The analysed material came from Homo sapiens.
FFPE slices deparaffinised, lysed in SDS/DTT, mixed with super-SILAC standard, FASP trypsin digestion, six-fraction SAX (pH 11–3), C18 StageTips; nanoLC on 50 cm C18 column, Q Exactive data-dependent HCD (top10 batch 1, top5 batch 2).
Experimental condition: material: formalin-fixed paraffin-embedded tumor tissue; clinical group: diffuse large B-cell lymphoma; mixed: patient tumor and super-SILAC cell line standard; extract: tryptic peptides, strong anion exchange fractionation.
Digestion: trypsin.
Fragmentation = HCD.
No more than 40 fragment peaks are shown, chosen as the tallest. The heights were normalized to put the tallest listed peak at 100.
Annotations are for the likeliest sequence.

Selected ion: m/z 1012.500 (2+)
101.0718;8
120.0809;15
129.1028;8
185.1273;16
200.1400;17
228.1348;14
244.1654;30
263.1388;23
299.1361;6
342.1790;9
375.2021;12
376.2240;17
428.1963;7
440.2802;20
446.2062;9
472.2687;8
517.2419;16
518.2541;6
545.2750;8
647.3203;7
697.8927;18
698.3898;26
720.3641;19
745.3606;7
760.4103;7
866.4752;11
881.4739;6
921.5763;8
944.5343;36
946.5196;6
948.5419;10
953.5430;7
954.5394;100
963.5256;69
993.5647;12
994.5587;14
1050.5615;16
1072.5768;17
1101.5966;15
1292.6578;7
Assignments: 244.1654 [y2 +PK], 698.3898 [y7], 866.4752 [y9 +PA], 963.5256 [y10 +P], 1050.5615 [y11 +S], 1292.6578 [y14 +GNA], 228.1348 [b2 +NL], 375.2021 [b3 +F], 129.1028 [y1-H2O], 200.1400 [a2], 299.1361 [int PSN], 101.0718 [Q immonium], 120.0809 [F immonium]
Rank 1: NLFNN[Deamidated]QGNASPPAGPSNVPK, unlikely; or NLFN[Deamidated]NQGNASPPAGPSNVPK, unlikely; or NLFNNQ[Deamidated]GNASPPAGPSNVPK, unlikely; or NLFNNQGNASPPAGPSNVPK picked at isotope +1, unlikely
Organism: Homo sapiens; Measured neutral mass: 2022.985 Da